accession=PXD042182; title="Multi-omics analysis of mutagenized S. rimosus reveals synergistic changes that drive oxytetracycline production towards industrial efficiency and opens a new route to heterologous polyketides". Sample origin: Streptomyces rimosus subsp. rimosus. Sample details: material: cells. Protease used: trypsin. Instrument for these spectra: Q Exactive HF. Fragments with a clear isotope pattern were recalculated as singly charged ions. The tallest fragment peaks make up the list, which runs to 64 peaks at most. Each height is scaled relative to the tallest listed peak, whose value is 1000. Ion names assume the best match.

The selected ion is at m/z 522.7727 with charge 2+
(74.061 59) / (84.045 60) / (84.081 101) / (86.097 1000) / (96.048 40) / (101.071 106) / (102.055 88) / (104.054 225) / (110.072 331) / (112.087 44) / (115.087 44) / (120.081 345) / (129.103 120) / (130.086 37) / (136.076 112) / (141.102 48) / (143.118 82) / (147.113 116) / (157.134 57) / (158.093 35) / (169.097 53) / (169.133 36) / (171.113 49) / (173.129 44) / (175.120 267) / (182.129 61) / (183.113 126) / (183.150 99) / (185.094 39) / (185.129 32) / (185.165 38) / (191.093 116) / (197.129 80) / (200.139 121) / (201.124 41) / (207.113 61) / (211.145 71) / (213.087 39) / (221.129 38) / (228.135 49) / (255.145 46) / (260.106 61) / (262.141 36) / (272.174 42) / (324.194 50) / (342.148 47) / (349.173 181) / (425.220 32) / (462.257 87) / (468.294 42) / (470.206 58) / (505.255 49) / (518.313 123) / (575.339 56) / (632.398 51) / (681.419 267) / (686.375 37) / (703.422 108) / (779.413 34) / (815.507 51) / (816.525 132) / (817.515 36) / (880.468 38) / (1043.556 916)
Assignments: {"a1": 84.045, "imm(K-NH3)": 84.081, "imm(L/I)": 86.097, "imm(Q)": 101.071, "imm(M)": 104.054, "y1-H2O": 129.103, "y1-NH3": 130.086, "y1": 147.113, "a2": 183.113, "y2": 262.141, "b3": 342.148, "y3": 349.173, "y4": 462.257, "b4": 470.206, "y5": 575.339, "y6-NH3": 686.375}
Peptide call: [-17.0265]-QVMQLISDK 0.99
Modified residues: cyclisation to pyroglutamate on the N-terminus
Theoretical neutral mass: 1043.5321 Da
Mass error: -1.2 ppm
Intensity explained: 34%
Protein: Large ribosomal subunit protein bL17 (rplQ, A0ABY3Z470)
Protein positions: 65-73
Species: Streptomyces rimosus